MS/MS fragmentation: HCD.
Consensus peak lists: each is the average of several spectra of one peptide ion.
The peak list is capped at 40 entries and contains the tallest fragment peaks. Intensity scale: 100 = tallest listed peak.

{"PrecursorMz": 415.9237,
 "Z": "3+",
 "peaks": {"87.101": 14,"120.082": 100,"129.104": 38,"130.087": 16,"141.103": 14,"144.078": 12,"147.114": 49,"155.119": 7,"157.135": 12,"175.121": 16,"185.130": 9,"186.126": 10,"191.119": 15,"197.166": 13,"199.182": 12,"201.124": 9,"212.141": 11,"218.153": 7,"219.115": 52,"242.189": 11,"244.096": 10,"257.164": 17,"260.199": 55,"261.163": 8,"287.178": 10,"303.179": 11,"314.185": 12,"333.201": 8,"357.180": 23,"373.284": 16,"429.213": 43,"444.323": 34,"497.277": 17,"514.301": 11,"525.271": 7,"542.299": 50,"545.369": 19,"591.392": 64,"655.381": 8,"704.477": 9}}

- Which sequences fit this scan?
  (cam)-KQDIIFAILK, 95%

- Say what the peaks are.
  120.082 → F immonium
129.104 → y1-H2O
130.087 → y1-NH3
147.114 → y1
157.135 → internal AI-CO
185.130 → internal AI
186.126 → b1
191.119 → internal FA-CO
219.115 → internal FA
242.189 → y2-H2O
244.096 → internal QD
260.199 → y2
261.163 → internal IF
314.185 → b2
357.180 → internal QDI
373.284 → y3
429.213 → b3
444.323 → y4
514.301 → a4
525.271 → b4-NH3
542.299 → b4
591.392 → y5
655.381 → b5
704.477 → y6